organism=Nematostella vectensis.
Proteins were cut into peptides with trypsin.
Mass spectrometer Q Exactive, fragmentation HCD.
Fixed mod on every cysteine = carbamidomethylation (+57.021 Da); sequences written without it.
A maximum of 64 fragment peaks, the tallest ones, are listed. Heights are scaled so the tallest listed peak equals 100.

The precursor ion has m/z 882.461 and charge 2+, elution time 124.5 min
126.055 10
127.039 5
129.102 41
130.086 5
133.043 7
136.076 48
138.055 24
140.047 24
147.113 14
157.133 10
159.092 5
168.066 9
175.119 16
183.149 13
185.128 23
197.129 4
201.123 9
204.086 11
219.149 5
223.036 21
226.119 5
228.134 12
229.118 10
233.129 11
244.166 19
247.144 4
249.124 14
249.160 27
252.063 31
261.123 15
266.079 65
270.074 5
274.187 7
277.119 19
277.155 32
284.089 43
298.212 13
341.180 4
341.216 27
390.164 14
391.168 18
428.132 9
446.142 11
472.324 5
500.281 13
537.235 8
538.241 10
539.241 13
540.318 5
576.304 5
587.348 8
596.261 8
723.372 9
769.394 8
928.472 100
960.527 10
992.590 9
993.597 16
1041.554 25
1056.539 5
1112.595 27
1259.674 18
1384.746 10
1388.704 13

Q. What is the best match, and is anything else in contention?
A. {"YLVEFALPEDDIIAR": "99%"}

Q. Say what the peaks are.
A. 136.076: immonium Y, 175.119: y1, 249.160: a2, 277.155: b2, 298.212: internal IIA, 472.324: y4, 587.348: y5, 723.372: b6, 928.472: y8, 1041.554: y9, 1112.595: y10, 1259.674: y11, 1388.704: y12

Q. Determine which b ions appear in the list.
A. b2 and b6.

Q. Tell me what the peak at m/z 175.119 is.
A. m/z 175.119 = y1; the last residue (R), charge 1+.